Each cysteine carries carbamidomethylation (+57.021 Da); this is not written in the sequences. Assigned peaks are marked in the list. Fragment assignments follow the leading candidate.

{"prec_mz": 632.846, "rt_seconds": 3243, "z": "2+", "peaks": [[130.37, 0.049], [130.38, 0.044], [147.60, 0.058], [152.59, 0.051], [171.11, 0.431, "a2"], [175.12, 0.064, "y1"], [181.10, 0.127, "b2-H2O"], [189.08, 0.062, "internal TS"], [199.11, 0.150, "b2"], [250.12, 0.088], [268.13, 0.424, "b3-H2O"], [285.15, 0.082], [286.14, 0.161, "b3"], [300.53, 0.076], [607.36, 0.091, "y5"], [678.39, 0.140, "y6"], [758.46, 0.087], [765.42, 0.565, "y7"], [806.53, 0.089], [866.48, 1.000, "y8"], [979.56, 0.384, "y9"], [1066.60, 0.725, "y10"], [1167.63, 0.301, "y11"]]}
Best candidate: PTSITSAAFTLR
P(correct): 99%
Also possible: n/a
PTMs: none | Chemical formula: C56H93N15O18 | Monoisotopic mass: 1263.6823 Da | Bond coverage: 8 of 11 | Precursor neutral mass: 1263.677 Da | Order not shown by the fragments: A8-L11

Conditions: Organism of origin: Homo sapiens. The method of fragmentation was HCD.